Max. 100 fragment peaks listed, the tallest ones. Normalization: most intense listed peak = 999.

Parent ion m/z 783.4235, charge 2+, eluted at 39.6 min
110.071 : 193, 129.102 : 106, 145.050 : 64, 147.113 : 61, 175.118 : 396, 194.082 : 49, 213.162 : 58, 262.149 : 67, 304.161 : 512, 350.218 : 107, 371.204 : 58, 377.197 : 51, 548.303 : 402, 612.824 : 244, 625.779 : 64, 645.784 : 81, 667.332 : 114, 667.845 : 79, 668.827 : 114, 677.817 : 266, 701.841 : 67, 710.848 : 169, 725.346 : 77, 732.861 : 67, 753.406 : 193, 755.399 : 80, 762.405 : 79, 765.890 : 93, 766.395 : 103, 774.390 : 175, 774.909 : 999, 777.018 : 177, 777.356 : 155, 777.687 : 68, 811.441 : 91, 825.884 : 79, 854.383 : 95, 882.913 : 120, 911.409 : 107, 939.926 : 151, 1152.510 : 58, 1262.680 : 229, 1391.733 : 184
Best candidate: IVEEQRKIHEER - confident, 98%
Mods: none; Elemental formula: C66H112N22O22; Precursor mass error: +0.2 ppm; Explained intensity: 52%; Cleavages seen: 6 of 11; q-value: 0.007; Observed mass: 1564.832 Da
Marked peaks:
* 110.071 = immonium H
* 175.118 = y1
* 213.162 = b2
* 304.161 = y2
* 548.303 = y8 2+
* 612.824 = y9 2+
* 668.827 = y10-NH3 2+
* 755.399 = b6
* 774.909 = prec-NH3 2+
* 811.441 = y6
* 1262.680 = b10
* 1391.733 = b11

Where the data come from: Species in the dataset: Homo sapiens and Mus musculus. enzyme=trypsin. The spectra were recorded on Q Exactive.